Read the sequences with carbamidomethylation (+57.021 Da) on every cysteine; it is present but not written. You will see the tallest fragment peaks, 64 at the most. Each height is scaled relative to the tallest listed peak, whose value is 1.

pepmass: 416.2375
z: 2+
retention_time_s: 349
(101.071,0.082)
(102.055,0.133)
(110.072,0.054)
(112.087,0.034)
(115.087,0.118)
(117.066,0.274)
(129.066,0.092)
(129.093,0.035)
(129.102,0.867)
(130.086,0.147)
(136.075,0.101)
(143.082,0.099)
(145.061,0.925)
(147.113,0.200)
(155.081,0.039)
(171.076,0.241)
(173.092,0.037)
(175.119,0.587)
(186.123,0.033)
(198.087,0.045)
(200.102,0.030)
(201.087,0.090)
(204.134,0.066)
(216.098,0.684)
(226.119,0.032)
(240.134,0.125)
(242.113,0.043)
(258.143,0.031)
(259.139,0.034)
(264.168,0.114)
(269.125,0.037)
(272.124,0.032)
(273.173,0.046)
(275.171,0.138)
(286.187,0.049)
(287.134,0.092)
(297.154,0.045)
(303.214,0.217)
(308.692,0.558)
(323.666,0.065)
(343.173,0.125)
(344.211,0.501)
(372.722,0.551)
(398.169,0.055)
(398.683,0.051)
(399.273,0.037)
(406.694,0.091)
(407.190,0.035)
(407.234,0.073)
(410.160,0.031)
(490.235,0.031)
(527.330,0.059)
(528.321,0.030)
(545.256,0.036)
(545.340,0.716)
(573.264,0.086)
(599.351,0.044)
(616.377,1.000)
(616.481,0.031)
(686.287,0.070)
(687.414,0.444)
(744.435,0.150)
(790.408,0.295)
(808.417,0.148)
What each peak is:
y1 +R: 175.119
y2 +K: 303.214
y4 +EI: 545.340
y4^2: 273.173
y5 +A: 616.377
y5^2: 308.692
y6 +A: 687.414
y6^2: 344.211
y7 +G: 744.435
y7^2: 372.722
b2 +SG: 145.061
b3 +A: 216.098
b4 +A: 287.134
y2-NH3: 286.187
y3-NH3: 399.273
y4-H2O: 527.330
y4-H2O^2: 264.168
y5-NH3: 599.351
b3-H2O: 198.087
b4-H2O: 269.125
b5-H2O: 398.169
a2: 117.066
a4: 259.139
precursor-H2O^2: 407.234
int. GA-CO: 101.071
int. AA-CO: 115.087
int. GA: 129.066
int. AA: 143.082
int. AE-CO: 173.092
int. GAA: 200.102
int. AE: 201.087
int. AAE: 272.124
imm E: 102.055
imm R-NH3: 112.087
Call: SGAAEIKR - 0.99
Modified residues: none; Elemental formula: C34H62N12O12; Monoisotopic mass: 830.4610 Da; Bonds covered: 6 of 7; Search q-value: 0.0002; Order not shown by the fragments: E5-I6

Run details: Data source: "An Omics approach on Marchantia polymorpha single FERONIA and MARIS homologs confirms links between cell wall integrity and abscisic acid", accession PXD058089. The biological material was derived from Marchantia polymorpha. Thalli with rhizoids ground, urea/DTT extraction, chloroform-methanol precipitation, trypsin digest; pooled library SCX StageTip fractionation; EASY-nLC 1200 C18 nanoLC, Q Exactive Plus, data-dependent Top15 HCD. For digestion, trypsin was used. Recorded with HCD fragmentation (instrument: Q Exactive Plus).